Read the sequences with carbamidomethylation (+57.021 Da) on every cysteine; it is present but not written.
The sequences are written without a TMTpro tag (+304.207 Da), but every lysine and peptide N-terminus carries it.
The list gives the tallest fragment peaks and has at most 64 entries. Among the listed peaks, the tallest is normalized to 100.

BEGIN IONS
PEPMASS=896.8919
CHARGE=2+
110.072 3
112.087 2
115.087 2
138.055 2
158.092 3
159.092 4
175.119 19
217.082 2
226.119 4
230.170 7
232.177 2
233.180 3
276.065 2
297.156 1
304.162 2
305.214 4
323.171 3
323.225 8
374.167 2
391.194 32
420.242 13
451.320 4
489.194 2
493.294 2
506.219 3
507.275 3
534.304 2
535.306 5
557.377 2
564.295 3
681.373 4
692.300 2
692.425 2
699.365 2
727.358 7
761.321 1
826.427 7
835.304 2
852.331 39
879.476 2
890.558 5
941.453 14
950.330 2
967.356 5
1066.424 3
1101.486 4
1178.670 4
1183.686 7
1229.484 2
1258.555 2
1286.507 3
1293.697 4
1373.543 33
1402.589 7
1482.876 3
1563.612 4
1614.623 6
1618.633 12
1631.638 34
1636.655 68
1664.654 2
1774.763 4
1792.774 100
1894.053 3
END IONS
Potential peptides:
1. DSGYVDCWDSER | 99%
PTMs: only the fixed ones
Elemental formula: C69[13C]7H110N18[15N]2O28S
Theoretical neutral mass: 1791.7695 Da
Precursor error: -0.1 ppm
Explained intensity: 60%
Bond coverage: 11 of 11
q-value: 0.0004
Protein's organism: Python bivittatus
Residues the ladder does not order: none
Peak assignments: imm R-NH3 at 112.09, y1-NH3 at 158.09, imm W at 159.09, y1 at 175.12, internal SE at 217.08, internal DC at 276.07, y2 at 304.16, whole tag at 305.21, y3-NH3 at 374.17, y3 at 391.19, b1 at 420.24, y4-NH3 at 489.19, y4 at 506.22, b2 at 507.28, b3 at 564.30, y5 at 692.30, a4 at 699.37, b4 at 727.36, b5 at 826.43, y6-NH3 at 835.30, y6 at 852.33, b6 at 941.45, y7-NH3 at 950.33, y7 at 967.36, y8 at 1066.42, b7 at 1101.49, y9 at 1229.48, y10 at 1286.51, y11 at 1373.54, b9 at 1402.59, prec at 1792.77

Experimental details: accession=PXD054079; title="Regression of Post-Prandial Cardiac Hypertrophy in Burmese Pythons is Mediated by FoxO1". Organism(s): Python bivittatus. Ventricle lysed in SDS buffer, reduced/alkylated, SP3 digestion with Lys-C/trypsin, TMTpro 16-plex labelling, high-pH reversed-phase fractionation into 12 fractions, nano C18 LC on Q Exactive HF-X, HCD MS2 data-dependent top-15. Sample details: material: heart ventricle tissue; mixed: pooled feeding timepoints (TMT multiplex). For digestion, trypsin was used. Data were collected on Q Exactive HF-X. Fragment peaks have been charge-reduced to 1+ wherever their charge could be determined.